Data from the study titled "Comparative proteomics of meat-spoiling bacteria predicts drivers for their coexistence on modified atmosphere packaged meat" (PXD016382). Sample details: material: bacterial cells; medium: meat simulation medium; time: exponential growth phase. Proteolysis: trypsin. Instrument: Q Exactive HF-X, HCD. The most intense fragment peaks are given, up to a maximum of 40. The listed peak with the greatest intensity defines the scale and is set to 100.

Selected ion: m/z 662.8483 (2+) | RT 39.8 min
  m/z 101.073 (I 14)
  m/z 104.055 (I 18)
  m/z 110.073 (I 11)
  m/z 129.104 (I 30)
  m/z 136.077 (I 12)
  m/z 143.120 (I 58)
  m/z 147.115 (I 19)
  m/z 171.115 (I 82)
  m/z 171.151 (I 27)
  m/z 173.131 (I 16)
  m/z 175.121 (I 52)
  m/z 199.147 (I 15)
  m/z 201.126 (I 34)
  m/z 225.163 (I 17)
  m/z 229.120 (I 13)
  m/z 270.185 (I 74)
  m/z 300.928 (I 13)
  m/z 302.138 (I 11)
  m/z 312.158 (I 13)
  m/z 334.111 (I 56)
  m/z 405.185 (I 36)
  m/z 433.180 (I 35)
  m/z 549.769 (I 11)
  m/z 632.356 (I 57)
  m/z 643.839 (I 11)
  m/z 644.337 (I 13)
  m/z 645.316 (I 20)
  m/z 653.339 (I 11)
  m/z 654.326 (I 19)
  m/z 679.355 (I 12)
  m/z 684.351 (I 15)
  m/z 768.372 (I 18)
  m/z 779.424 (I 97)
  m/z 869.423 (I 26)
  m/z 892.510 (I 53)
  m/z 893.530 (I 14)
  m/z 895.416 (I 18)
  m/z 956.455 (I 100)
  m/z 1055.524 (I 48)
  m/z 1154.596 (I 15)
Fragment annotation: 956.46: y9 | 171.12: b2 | 270.19: b3 | 143.12: a2 | 175.12: y1 | 1055.52: y10 | 171.15: int(VV-CO) | 869.42: y8 | 654.33: y6 | 768.37: y7 | 1154.60: y11 | 199.15: int(VV) | 136.08: Y immonium
Suggested sequence: AVVVSTNSGYTAR (confidence 0.90)
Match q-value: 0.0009 | Protein match: Pyruvate kinase (pyk, A0AB35G0F5)